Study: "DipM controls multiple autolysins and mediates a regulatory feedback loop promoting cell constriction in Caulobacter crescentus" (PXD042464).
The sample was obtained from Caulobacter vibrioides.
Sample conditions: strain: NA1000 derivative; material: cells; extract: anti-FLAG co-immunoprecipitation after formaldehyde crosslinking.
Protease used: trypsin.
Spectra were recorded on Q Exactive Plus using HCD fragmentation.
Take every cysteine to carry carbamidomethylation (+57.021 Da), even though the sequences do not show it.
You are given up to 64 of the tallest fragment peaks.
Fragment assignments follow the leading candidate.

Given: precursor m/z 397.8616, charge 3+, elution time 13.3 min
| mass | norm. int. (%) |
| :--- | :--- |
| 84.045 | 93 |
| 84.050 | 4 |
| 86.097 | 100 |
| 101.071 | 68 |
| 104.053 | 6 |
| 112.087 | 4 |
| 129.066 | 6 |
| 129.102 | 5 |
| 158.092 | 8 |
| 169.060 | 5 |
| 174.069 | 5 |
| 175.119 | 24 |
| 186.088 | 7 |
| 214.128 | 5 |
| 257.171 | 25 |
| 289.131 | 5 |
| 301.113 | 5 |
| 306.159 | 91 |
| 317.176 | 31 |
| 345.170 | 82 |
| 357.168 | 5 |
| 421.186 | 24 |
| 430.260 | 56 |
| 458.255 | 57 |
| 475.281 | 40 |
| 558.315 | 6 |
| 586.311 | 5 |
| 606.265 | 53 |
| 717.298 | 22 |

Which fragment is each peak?
175.12  y1 +R
306.16  y2 +M
421.19  y3 +D
606.27  y5 +GQ
214.13  b2 +RG
345.17  b3 +M
458.26  b4 +I
586.31  b5 +Q
158.09  y1-NH3
289.13  y2-NH3
717.30  y6-NH3
317.18  a3
430.26  a4
558.32  a5
186.09  int. QG
301.11  int. GQD
84.05  Q-NH3 immonium
86.10  L/I immonium
101.07  Q immonium
104.05  M immonium
112.09  R-NH3 immonium

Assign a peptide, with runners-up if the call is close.
1. RGMIQGQDMR [0.99]

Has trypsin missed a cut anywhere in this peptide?
The sequence shows 1: after R1.

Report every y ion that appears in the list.
y1, y2, y3 and y5.